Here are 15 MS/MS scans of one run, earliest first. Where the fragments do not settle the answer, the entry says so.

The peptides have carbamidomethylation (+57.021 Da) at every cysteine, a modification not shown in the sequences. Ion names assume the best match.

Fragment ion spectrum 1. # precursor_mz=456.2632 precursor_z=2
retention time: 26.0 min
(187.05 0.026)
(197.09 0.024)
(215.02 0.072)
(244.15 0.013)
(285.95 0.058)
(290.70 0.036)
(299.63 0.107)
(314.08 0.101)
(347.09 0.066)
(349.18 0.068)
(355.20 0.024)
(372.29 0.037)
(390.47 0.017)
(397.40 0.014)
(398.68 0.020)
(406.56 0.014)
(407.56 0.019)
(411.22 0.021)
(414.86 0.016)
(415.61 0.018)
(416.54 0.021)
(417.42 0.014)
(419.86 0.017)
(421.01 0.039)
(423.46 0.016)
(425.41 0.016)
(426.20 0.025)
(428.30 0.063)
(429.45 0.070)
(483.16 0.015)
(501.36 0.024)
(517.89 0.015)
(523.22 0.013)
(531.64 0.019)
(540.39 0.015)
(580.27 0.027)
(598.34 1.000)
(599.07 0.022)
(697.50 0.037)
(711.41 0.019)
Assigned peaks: y3 +KPK = 372.29 | y4 +E = 501.36 | y5 +P = 598.34 | y5^2+ = 299.63 | y6 +V = 697.50 | y6^2+ = 349.18 | b2 +(fo)-SV = 215.02 | b3 +V = 314.08 | b4 +P = 411.22 | y3-NH3 = 355.20 | y5-H2O = 580.27 | b2-H2O = 197.09 | a2 = 187.05
Best hit: (fo)-SVVPEKPK
Estimated probability: 70%
Not ruled out: S(fo)VVPEKPK (20%)
Precursor neutral mass: 910.512 Da

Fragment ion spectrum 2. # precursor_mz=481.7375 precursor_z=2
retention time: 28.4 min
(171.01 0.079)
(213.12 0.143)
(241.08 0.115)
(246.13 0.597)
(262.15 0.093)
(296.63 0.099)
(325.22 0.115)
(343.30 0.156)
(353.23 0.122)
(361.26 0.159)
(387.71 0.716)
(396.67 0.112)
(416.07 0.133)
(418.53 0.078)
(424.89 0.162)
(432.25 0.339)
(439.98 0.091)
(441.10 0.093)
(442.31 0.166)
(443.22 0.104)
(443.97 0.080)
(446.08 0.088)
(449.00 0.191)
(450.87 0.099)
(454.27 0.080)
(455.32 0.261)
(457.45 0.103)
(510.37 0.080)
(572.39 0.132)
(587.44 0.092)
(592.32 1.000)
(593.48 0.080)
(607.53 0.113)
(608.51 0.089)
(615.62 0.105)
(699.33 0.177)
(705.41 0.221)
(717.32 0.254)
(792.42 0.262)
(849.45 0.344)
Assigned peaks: y2 +AR = 246.13 | y6 = 705.41 | y6^2+ = 353.23 | y7 +S = 792.42 | y7^2+ = 396.67 | y8^2+ +A = 432.25 | b2 +(fo)-AA = 171.01 | b5 +SPS = 442.31 | b7 +FQ = 717.32 | y7-H2O^2+ = 387.71 | b7-H2O = 699.33
Best hit: (fo)-AASPSFQAR
Estimated probability: 90%
Modifications: formylation on the N-terminus | Molecular formula: C41H63N13O14 | Error: -1.3 ppm | Precursor neutral mass: 961.460 Da

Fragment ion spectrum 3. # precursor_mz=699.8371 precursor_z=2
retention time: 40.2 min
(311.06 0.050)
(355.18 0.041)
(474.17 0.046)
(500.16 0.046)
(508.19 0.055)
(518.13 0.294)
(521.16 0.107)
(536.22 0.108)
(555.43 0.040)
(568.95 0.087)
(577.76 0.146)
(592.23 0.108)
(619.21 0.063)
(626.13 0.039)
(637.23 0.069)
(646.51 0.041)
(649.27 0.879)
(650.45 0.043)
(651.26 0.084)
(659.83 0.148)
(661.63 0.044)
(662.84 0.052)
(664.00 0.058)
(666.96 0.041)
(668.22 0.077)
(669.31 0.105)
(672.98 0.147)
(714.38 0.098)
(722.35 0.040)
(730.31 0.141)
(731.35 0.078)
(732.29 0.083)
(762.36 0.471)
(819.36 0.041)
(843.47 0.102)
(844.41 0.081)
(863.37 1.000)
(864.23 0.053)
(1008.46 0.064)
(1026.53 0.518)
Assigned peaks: y4 = 521.16 | y5 +A = 592.23 | y6 +G = 649.27 | y7 +L = 762.36 | y8 +T = 863.37 | y9 +Y = 1026.53 | y10^2+ +K = 577.76 | b4 = 536.22 | b5 +T = 637.23 | y9-H2O = 1008.46 | y10-H2O^2+ = 568.95 | b3-H2O = 355.18 | b4-H2O = 518.13 | b5-H2O = 619.21 | b6-H2O = 732.29 | a4 = 508.19 | a6 = 722.35 | y6 13C = 650.45 | y8 13C = 864.23
Best hit: (fo)-TDKYTLGACSVR
Estimated probability: 65%
Not ruled out: T(fo)DKYTLGACSVR (20%)
Precursor neutral mass: 1397.660 Da

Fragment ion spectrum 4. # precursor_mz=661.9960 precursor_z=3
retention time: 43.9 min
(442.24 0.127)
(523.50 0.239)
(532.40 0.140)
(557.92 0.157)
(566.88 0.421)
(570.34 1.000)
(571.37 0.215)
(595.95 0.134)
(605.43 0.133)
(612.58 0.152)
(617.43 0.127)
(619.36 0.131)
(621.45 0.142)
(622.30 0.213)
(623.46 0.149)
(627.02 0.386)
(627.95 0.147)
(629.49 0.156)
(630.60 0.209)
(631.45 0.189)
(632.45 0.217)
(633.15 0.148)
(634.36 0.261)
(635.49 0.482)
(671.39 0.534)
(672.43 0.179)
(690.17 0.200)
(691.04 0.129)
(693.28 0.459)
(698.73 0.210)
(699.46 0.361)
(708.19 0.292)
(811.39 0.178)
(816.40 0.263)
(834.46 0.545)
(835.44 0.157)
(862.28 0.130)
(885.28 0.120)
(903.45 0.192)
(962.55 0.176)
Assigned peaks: y5 = 570.34 | y6 +T = 671.39 | y7 +Y = 834.46 | b5 = 622.30 | b6 +A = 693.28 | b9 +PTA = 962.55 | b10^2+ +T = 532.40 | y7-H2O = 816.40 | y8-H2O = 903.45 | b4-NH3 = 442.24 | b11-H2O^2+ = 566.88 | y5 13C = 571.37 | y6 13C = 672.43 | y7 13C = 835.44
Best hit: KN(deam)NTYAPTATSYTPNLAR
Estimated probability: 50%
Not ruled out: KNN(deam)TYAPTATSYTPNLAR (35%)
Precursor neutral mass: 1982.966 Da

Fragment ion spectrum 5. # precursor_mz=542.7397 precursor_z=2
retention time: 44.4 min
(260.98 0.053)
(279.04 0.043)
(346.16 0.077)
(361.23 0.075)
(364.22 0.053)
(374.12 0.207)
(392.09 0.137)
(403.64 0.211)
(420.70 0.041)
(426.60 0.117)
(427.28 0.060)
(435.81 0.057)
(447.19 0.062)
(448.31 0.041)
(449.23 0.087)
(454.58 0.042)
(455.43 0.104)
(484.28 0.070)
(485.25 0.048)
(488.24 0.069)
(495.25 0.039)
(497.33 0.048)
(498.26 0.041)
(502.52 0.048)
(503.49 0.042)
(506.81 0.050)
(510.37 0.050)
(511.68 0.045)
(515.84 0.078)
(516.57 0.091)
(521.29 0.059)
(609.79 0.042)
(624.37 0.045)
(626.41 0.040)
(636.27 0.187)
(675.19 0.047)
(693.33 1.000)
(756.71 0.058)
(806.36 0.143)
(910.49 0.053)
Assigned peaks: y3 +SVR = 361.23 | y4 +C = 521.29 | y5 +D = 636.27 | y6 +G = 693.33 | y7 +L = 806.36 | y7^2+ = 403.64 | y8^2+ +S = 447.19 | b2 +(fo)-YS = 279.04 | b3 +L = 392.09 | b4 +G = 449.23 | b8 = 910.49 | b3-H2O = 374.12 | a3 = 364.22
Best hit: (fo)-YSLGDCSVR
Estimated probability: 70%
Not ruled out: YS(fo)LGDCSVR (15%)
Precursor neutral mass: 1083.465 Da

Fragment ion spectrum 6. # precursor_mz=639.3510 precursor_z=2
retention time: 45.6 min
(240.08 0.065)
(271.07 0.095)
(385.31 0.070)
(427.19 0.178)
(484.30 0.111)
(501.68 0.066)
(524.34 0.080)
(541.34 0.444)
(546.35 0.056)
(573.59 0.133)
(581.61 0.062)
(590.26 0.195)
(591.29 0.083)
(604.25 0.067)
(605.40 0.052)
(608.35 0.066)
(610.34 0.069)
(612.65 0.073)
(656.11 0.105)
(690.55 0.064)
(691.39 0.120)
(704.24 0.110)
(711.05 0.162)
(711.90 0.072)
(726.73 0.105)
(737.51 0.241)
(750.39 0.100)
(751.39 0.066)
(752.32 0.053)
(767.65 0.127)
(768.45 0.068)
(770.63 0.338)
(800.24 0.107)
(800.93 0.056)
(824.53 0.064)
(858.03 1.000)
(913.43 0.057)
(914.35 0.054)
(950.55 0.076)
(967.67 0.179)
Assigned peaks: y4 = 541.34 | y6^2+ +ID = 385.31 | y8 +PT = 967.67 | y8^2+ = 484.30 | b2 +(fo)-NP = 240.08 | b7 = 737.51 | y4-NH3 = 524.34 | y8-NH3 = 950.55 | b6-H2O = 604.25
Best hit: (fo)-NPAPTIDIRPR
Estimated probability: 80%
Precursor neutral mass: 1276.687 Da

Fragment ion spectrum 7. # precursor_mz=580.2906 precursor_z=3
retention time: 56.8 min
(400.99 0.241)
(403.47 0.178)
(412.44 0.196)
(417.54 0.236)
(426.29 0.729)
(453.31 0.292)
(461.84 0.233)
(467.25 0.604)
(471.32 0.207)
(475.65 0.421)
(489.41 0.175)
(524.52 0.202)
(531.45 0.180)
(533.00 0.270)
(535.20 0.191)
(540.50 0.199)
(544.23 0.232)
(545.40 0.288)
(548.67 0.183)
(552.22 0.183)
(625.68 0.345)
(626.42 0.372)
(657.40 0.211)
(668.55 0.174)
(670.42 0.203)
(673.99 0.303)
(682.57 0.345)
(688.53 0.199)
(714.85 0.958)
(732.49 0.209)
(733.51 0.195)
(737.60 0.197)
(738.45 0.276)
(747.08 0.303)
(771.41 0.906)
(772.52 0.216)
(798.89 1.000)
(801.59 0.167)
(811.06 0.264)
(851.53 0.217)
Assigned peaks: none made
Best hit: no peptide assigned
Precursor neutral mass: 1737.850 Da

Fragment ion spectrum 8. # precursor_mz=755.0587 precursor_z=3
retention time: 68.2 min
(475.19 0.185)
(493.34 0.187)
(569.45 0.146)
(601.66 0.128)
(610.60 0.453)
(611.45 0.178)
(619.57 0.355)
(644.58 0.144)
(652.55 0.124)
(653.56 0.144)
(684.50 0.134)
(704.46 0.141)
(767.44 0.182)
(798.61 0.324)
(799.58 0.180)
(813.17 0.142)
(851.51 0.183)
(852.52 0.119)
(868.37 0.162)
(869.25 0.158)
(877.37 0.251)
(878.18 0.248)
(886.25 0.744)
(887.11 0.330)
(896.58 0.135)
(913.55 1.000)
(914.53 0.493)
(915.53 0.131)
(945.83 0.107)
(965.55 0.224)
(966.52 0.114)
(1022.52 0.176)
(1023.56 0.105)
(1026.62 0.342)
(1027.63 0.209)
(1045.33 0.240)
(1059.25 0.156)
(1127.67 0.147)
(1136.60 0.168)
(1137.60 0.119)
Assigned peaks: none made
Best hit: unassigned
Precursor neutral mass: 2262.154 Da

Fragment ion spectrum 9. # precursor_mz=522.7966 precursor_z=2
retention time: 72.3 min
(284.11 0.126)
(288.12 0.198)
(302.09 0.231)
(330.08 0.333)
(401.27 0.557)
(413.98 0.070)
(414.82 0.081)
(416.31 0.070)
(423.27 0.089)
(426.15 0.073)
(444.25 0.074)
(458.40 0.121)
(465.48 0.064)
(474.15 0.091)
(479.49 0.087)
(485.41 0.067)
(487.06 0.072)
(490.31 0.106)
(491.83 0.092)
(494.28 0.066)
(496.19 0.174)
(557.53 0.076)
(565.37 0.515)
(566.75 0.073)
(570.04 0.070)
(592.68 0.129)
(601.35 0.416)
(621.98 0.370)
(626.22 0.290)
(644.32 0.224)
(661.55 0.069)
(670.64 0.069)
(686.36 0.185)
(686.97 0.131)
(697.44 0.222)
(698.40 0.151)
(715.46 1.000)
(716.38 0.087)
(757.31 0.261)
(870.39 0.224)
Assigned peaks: y2 +LR = 288.12 | y3 +L = 401.27 | y5 +SI = 601.35 | y6 +N = 715.46 | y7^2+ +I = 414.82 | b3 +(fo)-MGI = 330.08 | b4 +N = 444.25 | b6 +SI = 644.32 | b7 +L = 757.31 | b8 +L = 870.39 | b4-H2O = 426.15 | b6-H2O = 626.22 | a3 = 302.09 | y6 13C = 716.38
Best hit: (fo)-MGINSILLR
Estimated probability: 90%
Modifications: formylation on the N-terminus | Molecular formula: C45H81N13O13S | Error: -1.1 ppm | Precursor neutral mass: 1043.579 Da

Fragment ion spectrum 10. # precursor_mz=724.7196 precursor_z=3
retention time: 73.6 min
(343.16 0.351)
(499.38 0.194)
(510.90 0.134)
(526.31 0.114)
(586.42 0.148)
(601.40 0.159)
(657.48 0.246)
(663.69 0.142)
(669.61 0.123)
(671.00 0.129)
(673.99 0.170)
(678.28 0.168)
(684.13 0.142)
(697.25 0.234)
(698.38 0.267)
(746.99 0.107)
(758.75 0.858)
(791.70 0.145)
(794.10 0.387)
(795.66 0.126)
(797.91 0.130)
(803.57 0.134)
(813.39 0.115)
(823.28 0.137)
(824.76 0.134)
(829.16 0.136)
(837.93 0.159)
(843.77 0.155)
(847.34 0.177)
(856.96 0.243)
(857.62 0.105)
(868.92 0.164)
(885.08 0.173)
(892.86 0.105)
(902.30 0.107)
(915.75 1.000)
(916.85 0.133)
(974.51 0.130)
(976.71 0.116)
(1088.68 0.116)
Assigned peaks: y3 +PAR = 343.16 | y5 +GV = 499.38 | y6 +S = 586.42 | y7 +A = 657.48 | y15^2+ = 824.76 | b10^2+ = 601.40 | b13^2+ +SNL = 758.75 | b14^2+ +A = 794.10 | b17^2+ +SGV = 915.75 | b16-H2O^2+ = 856.96
Best hit: (fo)-SSPKPWIYLTSNLASGVPAR
Estimated probability: 15%
Not ruled out: S(fo)SPKPWIYLTSNLASGVPAR (10%); SS(fo)PKPWIYLTSNLASGVPAR (10%)
Precursor neutral mass: 2171.137 Da

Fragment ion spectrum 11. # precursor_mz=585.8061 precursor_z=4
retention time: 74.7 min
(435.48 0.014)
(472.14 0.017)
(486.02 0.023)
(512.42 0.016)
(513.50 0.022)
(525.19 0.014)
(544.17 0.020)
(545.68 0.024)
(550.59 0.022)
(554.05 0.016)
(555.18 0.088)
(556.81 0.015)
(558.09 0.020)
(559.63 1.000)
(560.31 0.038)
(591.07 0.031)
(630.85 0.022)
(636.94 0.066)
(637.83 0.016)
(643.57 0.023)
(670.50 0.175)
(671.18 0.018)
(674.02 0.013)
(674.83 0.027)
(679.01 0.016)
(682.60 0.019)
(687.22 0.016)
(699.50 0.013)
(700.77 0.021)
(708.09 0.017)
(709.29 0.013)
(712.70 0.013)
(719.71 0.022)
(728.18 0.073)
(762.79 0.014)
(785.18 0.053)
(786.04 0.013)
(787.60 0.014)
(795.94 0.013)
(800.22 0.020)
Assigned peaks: none made
Best hit: unknown
Precursor neutral mass: 2339.195 Da

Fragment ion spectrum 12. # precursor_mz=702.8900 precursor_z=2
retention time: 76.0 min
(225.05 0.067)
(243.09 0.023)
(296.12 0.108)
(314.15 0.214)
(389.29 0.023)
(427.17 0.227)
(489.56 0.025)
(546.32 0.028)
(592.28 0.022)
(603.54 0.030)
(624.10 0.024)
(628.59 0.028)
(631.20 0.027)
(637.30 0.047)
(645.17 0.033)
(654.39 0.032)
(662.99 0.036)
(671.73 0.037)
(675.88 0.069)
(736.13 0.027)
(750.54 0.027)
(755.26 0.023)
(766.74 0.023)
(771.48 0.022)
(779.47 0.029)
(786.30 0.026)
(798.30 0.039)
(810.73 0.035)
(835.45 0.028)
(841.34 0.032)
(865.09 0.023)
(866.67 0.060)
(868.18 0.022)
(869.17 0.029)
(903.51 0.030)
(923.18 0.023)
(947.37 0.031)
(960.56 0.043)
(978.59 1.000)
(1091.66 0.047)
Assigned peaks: y3 +TLR = 389.29 | y5 +TL = 603.54 | y8 +PDY = 978.59 | y9 +L = 1091.66 | y9^2+ = 546.32 | b2 +(fo)-LT = 243.09 | b3 +A = 314.15 | b4 +L = 427.17 | b8 = 903.51 | y8-H2O = 960.56 | b3-H2O = 296.12
Best hit: (fo)-LTALPDYTLTLR
Estimated probability: 75%
Not ruled out: LT(fo)ALPDYTLTLR (10%)
Precursor neutral mass: 1403.765 Da

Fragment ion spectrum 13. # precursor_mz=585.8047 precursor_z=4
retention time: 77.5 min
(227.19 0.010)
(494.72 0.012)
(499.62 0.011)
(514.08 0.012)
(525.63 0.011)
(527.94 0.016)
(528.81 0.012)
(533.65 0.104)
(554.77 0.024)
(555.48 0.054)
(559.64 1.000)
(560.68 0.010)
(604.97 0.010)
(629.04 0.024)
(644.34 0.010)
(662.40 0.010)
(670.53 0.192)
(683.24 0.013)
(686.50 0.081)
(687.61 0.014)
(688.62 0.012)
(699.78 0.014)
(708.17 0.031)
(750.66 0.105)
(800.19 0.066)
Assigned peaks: y9^2+ = 559.64 | b5 = 555.48 | b6 +M = 686.50 | b9^2+ +ENH = 533.65 | b6 13C = 687.61
Best hit: ALELQMENHREAHHRQLAR selected as M+1
Estimated probability: 70%
Precursor neutral mass: 2339.190 Da (M+1 peak)

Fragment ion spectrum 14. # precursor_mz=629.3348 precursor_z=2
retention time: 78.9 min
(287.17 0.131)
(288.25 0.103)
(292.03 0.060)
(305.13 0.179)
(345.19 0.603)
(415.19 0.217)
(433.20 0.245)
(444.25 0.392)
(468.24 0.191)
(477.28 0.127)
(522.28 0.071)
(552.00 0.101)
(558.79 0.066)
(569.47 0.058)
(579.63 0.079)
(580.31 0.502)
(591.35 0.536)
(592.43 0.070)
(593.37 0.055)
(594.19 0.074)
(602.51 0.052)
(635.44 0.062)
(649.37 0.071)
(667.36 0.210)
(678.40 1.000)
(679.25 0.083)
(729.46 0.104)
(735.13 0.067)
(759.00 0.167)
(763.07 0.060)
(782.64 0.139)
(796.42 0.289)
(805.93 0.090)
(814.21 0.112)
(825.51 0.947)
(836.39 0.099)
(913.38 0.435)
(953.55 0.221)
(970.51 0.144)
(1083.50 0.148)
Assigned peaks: y2 +LR = 288.25 | y3 +G = 345.19 | y4 +V = 444.25 | y5 +F = 591.35 | y6 +S = 678.40 | y7 +F = 825.51 | y8 +Q = 953.55 | y8^2+ = 477.28 | y9^2+ +Y = 558.79 | b2 +(fo)-LY = 305.13 | b3 +Q = 433.20 | b4 +F = 580.31 | b5 +S = 667.36 | b7 +FV = 913.38 | b8 +G = 970.51 | b9 +L = 1083.50 | y8-H2O^2+ = 468.24 | b2-H2O = 287.17 | b3-H2O = 415.19 | b5-H2O = 649.37 | b6-H2O = 796.42 | y5 13C = 592.43 | y6 13C = 679.25
Best hit: (fo)-LYQFSFVGLR
Estimated probability: 90%
Modifications: formylation on the N-terminus | Molecular formula: C61H88N14O15 | Error: -0.2 ppm | Precursor neutral mass: 1256.655 Da

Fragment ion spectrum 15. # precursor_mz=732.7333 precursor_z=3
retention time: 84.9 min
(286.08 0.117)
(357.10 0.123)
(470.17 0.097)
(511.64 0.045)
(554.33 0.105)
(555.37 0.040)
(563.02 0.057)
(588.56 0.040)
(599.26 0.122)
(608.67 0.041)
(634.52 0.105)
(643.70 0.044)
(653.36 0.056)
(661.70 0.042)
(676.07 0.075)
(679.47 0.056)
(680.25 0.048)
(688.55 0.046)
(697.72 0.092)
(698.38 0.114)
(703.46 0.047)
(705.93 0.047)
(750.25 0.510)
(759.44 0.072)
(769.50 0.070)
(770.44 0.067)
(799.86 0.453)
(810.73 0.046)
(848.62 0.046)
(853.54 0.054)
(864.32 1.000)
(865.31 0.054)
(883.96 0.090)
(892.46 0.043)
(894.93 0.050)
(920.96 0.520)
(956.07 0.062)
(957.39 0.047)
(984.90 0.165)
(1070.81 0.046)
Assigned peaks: y5 = 554.33 | y6 +V = 653.36 | y12^2+ = 634.52 | y14^2+ +AC = 750.25 | y15^2+ +V = 799.86 | y16^2+ +E = 864.32 | y17^2+ +L = 920.96 | y18^2+ +A = 956.07 | y19^2+ +G = 984.90 | b3 +(fo)-SIG = 286.08 | b4 +A = 357.10 | b5 +L = 470.17 | b6 +E = 599.26 | b7 +V = 698.38 | b8 +A = 769.50 | y5 13C = 555.37
Best hit: (fo)-SIGALEVACGIVMTLVPGRPK
Estimated probability: 70%
Not ruled out: S(fo)IGALEVACGIVMTLVPGRPK (20%)
Precursor neutral mass: 2195.178 Da

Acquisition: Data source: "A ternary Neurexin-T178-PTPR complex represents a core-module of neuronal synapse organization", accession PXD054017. Organisms in this study: Mus musculus and Rattus norvegicus. Experimental condition: material: brain membrane fraction; treatment: affinity purification with anti-GBRA1; method: Orbitrap Elite, CID top10. Enzyme used for proteolysis: trypsin. Dissociation method: CID. Fragment m/z values are accurate only to about 0.5.